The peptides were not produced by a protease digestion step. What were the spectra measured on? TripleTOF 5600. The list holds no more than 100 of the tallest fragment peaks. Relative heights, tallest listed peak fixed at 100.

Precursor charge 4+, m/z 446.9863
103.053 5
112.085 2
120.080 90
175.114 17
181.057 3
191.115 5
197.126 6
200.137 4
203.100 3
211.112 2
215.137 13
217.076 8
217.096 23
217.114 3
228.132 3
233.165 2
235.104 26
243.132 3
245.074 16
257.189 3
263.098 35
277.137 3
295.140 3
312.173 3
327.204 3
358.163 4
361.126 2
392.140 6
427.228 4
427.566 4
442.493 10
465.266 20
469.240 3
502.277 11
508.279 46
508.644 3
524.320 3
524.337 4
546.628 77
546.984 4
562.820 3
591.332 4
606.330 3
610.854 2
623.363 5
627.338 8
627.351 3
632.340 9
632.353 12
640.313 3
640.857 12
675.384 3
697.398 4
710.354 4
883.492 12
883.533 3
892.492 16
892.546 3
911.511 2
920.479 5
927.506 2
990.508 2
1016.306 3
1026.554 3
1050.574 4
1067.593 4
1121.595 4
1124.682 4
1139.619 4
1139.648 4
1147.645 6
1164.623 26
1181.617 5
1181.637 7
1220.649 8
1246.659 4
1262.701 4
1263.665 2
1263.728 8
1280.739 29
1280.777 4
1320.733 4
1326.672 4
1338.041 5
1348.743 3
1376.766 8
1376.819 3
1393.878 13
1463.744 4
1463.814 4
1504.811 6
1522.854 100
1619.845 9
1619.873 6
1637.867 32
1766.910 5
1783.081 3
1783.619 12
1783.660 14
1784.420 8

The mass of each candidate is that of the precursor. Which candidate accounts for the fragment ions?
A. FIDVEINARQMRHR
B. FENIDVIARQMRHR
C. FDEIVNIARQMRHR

C fits best. Matched b and y fragment ions: 8 for A, 7 for B and 18 for C.

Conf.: 0.99
Interpreted peaks: 112.085 -> Imm-R-NH3, 120.080 -> Imm-F, 175.114 -> y1, 200.137 -> internal-NI-CO, 228.132 -> internal-NI, 235.104 -> a2, 243.132 -> y5+++, 245.074 -> internal-DE, 263.098 -> b2, 295.140 -> y2-NH3, 312.173 -> y2, 327.204 -> internal-IVN, 358.163 -> internal-DEI, 392.140 -> b3, 427.566 -> y10+++, 442.493 -> p-H2O++++, 465.266 -> y11+++, 469.240 -> y7-NH3++, 508.279 -> y12+++, 546.628 -> y13+++, 591.332 -> y9++, 632.340 -> y10-NH3++, 640.857 -> y10++, 697.398 -> y11++, 710.354 -> y5-NH3, 883.492 -> y6, 1050.574 -> y8-NH3, 1067.593 -> y8, 1164.623 -> y9-NH3, 1181.637 -> y9, 1263.665 -> y10-NH3, 1280.739 -> y10, 1376.766 -> y11-NH3, 1504.811 -> y12-H2O, 1522.854 -> y12, 1619.845 -> y13-H2O, 1637.867 -> y13